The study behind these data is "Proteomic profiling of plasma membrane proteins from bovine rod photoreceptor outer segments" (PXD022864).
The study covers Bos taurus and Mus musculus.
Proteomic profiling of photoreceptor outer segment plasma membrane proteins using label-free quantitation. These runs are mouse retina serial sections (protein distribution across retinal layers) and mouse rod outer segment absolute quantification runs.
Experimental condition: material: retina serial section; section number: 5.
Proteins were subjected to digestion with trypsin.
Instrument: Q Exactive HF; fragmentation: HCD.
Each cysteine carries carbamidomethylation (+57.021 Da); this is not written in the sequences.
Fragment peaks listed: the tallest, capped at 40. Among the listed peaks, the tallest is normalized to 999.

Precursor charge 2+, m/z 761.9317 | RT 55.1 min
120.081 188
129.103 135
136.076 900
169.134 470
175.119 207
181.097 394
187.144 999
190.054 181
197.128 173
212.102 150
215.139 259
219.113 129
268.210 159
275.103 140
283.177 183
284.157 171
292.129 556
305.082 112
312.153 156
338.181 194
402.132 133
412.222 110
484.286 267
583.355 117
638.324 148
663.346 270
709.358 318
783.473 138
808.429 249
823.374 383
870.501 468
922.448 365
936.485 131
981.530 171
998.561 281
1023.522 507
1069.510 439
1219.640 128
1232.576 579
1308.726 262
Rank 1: TLGGPVQSSLVSELK(+8)
Probability: 99%
Alternative assignments: none close
Modified residues: a heavy SILAC label on K15
Formula: C60[13C]6H115N15[15N]2O23
Theoretical neutral mass: 1521.8494 Da
Precursor error: -0.3 ppm
Share of listed intensity explained: 31%
Backbone bonds with an ion: 7 of 14
Source protein: Cadherin-related family member 1 (Cdhr1, Q8VHP6)
Organism: Mus musculus
Order not fixed by the main ion series: T1-L2, G3-V6, S9-L10, S12-E13, L14-K15
Fragment matches: a2 = 187.144, b2-H2O = 197.128, GGP internal = 212.102, b2 = 215.139, y2 = 268.210, PVQS internal = 412.222, y4 = 484.286, y5 = 583.355, y7 = 783.473, y8 = 870.501, y9-NH3 = 981.530, y9 = 998.561, y13 = 1308.726